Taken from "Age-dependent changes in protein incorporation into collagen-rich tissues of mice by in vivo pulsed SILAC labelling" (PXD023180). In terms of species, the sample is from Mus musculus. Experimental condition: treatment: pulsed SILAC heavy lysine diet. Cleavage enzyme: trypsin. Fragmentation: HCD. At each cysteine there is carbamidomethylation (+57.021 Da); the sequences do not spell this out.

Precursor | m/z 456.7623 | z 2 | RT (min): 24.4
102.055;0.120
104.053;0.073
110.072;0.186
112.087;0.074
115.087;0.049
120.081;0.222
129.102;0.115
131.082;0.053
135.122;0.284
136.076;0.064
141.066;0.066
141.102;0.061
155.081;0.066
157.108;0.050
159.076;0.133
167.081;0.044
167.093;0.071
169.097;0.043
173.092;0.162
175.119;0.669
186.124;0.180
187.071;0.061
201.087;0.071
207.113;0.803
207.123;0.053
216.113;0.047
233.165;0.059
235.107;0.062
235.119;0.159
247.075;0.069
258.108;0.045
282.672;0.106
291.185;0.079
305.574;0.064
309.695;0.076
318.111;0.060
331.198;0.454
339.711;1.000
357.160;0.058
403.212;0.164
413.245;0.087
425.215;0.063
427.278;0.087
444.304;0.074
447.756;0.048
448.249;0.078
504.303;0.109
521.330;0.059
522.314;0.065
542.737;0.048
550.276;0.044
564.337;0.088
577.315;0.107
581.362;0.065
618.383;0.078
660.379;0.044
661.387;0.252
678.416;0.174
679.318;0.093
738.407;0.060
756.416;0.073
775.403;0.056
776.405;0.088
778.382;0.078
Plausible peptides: {"SFPHLRR": "very high, 99%"}
Modified residues: none
Calculated monoisotopic mass: 911.5090 Da
Matched intensity: 61%
Taxon: Mus musculus
Measured neutral mass: 911.510 Da
Assignments: imm. H 110.072 | imm. R-NH3 112.087 | imm. F 120.081 | y1-H2O 157.108 | y1 175.119 | a2 207.113 | internal PH-CO 207.123 | b2 235.107 | internal PH 235.119 | y4-NH3²⁺ 282.672 | y4²⁺ 291.185 | y5-NH3²⁺ 331.198 | y5²⁺ 339.711 | y6²⁺ 413.245 | y3-NH3 427.278 | y3 444.304 | precursor-H2O²⁺ 447.756 | precursor-NH3²⁺ 448.249 | internal PHLR 504.303 | y4-NH3 564.337 | y4 581.362 | y5-NH3 661.387 | y5 678.416 | b6 738.407